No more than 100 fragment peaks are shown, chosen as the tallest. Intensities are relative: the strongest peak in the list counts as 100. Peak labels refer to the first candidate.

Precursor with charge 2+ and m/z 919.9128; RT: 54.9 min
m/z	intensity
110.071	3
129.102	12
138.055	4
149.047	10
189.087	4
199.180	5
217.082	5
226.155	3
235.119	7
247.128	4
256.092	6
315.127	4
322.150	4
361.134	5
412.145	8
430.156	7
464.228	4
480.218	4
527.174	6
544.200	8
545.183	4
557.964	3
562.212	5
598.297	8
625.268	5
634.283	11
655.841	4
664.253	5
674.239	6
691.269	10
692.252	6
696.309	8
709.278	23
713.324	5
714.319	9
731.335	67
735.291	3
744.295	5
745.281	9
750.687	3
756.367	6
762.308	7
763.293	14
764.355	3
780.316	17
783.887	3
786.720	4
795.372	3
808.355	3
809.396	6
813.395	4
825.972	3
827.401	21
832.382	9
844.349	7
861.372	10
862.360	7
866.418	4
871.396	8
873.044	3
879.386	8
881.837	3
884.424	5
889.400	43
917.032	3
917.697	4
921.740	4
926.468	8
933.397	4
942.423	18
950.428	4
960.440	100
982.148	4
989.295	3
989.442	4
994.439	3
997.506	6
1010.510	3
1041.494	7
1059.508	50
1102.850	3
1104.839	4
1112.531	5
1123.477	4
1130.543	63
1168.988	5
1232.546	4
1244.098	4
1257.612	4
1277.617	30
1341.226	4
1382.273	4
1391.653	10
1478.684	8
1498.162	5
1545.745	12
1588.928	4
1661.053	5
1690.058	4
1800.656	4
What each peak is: y2 +ID (247.128), y5 +HSY (634.283), y6 +P (731.335), y7 +T (832.382), y8 +G (889.400), y9 +A (960.440), y10 +V (1059.508), y11 +A (1130.543), y12 +F (1277.617), y13 +N (1391.653), y14 +S (1478.684), b2 +DT (217.082), b4 +GS (361.134), b6 +SN (562.212), b7 +F (709.278), b8 +A (780.316), b9 +V (879.386), b10 +A (950.428), y6-H2O (713.324), y8-H2O (871.396), y9-H2O (942.423), y10-H2O (1041.494), y11-H2O (1112.531), b3-H2O (256.092), b5-H2O (430.156), b6-H2O (544.200), b6-NH3 (545.183), b7-H2O (691.269), b7-NH3 (692.252), b8-H2O (762.308), b8-NH3 (763.293), b9-H2O (861.372), b9-NH3 (862.360), b10-NH3 (933.397), b11-H2O (989.442), a2 (189.087), internal PH (235.119), internal PHS (322.150), internal PHSYI (598.297), immonium H (110.071)
Suggested sequence: DTGSSNFAVAGTPHSYID (confidence 99%)
Mods: none; Calculated mass: 1837.8119 Da; Intensity explained: 67%; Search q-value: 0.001; Protein's organism: Homo sapiens; Precursor neutral mass: 1837.811 Da

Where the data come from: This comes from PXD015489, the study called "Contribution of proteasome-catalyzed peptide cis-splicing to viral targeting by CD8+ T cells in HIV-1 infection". Organism(s): Homo sapiens. Sample details: strain: C8166; material: T cell line cells; treatment: uninfected; extract: HLA class I-bound peptides (W6/32 immunoprecipitation). No digest: the peptides were measured without adding a protease. For these measurements the instrument was Orbitrap Fusion Lumos.